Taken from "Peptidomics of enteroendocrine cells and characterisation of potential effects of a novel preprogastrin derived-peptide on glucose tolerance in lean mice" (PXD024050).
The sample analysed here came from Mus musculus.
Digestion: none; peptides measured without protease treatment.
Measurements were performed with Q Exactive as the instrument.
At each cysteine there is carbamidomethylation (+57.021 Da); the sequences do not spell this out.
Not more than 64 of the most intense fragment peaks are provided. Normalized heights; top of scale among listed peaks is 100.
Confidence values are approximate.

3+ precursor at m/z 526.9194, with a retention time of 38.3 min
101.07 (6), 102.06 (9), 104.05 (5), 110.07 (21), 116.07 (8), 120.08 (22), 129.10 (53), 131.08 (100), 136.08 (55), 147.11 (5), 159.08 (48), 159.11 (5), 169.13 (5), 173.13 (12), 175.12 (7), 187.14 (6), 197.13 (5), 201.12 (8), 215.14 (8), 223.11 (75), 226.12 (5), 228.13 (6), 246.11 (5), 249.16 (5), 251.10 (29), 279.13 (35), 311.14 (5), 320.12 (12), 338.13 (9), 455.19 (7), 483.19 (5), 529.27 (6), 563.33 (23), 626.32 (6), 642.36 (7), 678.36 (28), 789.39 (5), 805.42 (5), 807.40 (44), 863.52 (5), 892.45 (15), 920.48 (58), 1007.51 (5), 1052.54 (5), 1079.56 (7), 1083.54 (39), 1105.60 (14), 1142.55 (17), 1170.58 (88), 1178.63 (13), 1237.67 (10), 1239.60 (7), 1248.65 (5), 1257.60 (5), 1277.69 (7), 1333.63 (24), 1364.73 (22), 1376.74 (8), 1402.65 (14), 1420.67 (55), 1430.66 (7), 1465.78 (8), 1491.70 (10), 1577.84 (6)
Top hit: SASYSYLEDRKPY
Probability: 99%
Chemical formula: C71H103N17O24
Calculated monoisotopic mass: 1577.7362 Da
Backbone bonds with an ion: 10 of 12
Protein's organism: Mus musculus
Order taken from the database: R10-K11, P12-Y13
Peak labels:
279.13 y2
563.33 y4
678.36 y5
807.40 y6
920.48 y7
1083.54 y8
1170.58 y9
1333.63 y10
1420.67 y11
1491.70 y12
159.08 b2
246.11 b3
789.39 y6-H2O
1402.65 y11-H2O
131.08 a2
223.11 int SY-CO
251.10 int SY
320.12 int SYS-H2O
338.13 int SYS
529.27 int EDRK
102.06 immonium E
136.08 immonium Y